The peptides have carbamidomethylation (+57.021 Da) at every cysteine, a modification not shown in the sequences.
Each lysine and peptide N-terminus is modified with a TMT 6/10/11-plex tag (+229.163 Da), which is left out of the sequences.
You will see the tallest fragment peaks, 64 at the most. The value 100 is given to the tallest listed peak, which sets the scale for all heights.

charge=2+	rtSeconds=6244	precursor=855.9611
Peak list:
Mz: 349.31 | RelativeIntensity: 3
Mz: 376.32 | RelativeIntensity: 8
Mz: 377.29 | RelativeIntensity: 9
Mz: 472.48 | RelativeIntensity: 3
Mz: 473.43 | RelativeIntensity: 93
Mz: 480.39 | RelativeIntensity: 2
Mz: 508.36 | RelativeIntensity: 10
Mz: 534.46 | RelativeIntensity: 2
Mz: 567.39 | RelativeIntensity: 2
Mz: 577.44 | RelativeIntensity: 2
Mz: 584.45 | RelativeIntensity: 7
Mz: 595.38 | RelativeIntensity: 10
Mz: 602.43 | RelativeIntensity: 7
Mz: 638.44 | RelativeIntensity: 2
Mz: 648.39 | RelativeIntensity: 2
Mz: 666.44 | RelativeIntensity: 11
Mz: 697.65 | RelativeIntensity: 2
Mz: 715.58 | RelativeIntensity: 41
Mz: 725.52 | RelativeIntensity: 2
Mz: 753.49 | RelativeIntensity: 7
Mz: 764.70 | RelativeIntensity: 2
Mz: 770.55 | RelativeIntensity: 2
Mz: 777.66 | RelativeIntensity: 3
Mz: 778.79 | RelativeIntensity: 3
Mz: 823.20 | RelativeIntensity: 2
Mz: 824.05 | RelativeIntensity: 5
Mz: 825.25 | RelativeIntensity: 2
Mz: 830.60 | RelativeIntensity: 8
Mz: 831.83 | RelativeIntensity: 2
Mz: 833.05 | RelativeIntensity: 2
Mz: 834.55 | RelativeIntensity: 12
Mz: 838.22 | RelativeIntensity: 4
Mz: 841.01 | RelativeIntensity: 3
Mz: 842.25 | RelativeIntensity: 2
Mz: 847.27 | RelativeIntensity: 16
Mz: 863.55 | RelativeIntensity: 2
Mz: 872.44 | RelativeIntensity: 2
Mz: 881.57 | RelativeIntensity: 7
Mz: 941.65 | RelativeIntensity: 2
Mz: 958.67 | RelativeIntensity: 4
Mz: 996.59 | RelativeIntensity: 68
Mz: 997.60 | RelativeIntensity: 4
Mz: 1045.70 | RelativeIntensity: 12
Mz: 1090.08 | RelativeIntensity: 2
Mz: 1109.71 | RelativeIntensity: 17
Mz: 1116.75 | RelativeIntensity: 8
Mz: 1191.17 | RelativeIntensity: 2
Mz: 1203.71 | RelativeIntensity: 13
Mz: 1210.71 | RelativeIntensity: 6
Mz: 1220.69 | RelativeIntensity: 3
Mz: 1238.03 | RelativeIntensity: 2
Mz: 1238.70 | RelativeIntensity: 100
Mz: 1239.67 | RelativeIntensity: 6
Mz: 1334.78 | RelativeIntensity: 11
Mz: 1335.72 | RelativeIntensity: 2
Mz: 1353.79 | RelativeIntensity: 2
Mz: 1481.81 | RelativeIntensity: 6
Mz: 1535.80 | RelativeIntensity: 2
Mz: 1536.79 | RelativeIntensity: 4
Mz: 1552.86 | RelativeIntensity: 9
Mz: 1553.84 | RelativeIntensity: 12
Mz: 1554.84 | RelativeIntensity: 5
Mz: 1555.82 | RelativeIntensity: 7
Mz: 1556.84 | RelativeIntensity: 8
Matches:
1. FMSASQDLEPK: 0.99
Chemical formula: C70[13C]8H125N15[15N]2O23S
Mass error: +0.7 ppm
Backbone bonds with an ion: 10 of 10
Source protein: FYN-binding protein 1 (FYB1, O15117)
Protein positions: 180-190
Organism: Homo sapiens
Neutral mass: 1709.908 Da
Residues the ladder does not order: none
Marked peaks:
a1 349.31
y1 376.32
b1 377.29
y2 473.43
a2 480.39
b2 508.36
a3 567.39
b3-18 577.44
y3-18 584.45
b3 595.38
y3 602.43
a4 638.44
b4-18 648.39
b4 666.44
y4 715.58
b5 753.49
y5 830.60
precursor-18^2+ 847.27
b6-18 863.55
b6 881.57
y6 958.67
b7 996.59
b7 13C 997.60
y7 1045.70
b8 1109.71
y8 1116.75
y9 1203.71
a9 1210.71
b9-18 1220.69
b9 1238.70
b9 13C 1239.67
y10 1334.78
b10 1335.72

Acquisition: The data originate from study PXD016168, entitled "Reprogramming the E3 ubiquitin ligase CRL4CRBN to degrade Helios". This sample is of Homo sapiens origin. Conditions of this sample: run type: fraction series; strain: Jurkat; material: cells; health: T-cell acute lymphoblastic leukemia cell line; time: 4 hours; tmt channels: vehicle (DMSO) x3, ALV1 1 µM, ALV2 1 µM; fraction: 12. Digest: trypsin. Acquired on Orbitrap Fusion Lumos with CID. MS2 resolution: low (0.5 m/z tolerance).